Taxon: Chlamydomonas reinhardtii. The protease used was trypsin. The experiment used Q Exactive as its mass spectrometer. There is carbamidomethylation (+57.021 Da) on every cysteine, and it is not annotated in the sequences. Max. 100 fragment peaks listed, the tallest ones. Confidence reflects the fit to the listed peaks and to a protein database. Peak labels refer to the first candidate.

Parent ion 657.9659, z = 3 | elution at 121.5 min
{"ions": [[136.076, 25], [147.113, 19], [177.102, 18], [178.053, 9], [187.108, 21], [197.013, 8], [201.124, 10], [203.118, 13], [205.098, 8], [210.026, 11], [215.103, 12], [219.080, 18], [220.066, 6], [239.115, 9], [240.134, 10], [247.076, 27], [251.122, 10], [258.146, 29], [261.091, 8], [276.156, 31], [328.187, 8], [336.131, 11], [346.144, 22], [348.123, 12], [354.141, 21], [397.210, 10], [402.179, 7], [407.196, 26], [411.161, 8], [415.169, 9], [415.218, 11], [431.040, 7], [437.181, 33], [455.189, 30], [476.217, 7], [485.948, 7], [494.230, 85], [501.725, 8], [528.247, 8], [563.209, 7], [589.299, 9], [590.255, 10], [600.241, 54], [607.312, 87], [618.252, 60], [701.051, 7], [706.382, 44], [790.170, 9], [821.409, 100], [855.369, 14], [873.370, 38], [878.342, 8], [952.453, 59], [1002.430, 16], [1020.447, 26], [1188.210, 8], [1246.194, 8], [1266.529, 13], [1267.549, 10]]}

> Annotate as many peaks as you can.
136.076 = immonium Y, 147.113 = y1, 177.102 = int GF-28, 187.108 = int DV-28, 201.124 = int IS, 205.098 = int GF, 215.103 = int DV, 219.080 = int SM, 239.115 = int HT, 247.076 = int MD, 258.146 = y2-18, 261.091 = int ME, 276.156 = y2, 328.187 = int DVI, 336.131 = b3-18, 346.144 = int MDV, 348.123 = int SME, 354.141 = b3, 402.179 = int HTY, 407.196 = y3, 415.218 = int DVIS, 437.181 = b4-18, 455.189 = b4, 476.217 = y4-18, 494.230 = y4, 501.725 = b9-18(2+), 589.299 = y5-18, 590.255 = a5, 600.241 = b5-18, 607.312 = y5, 618.252 = b5, 706.382 = y6, 821.409 = y7, 855.369 = b8-18, 873.370 = b8, 952.453 = y8, 1002.430 = b9-18, 1020.447 = b9

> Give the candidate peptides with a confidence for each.
TDHTYPTGFMDVISMEK
Estimated probability: 0.99

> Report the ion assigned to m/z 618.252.
m/z 618.252 is assigned as b5, that is, the first 5 residues (TDHTY), charge 1+.

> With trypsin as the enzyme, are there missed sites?
The peptide contains none.

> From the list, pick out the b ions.
b3, b4, b5, b8 and b9.

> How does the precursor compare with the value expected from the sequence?
Theory gives m/z 657.9657; the error is then +0.2 ppm.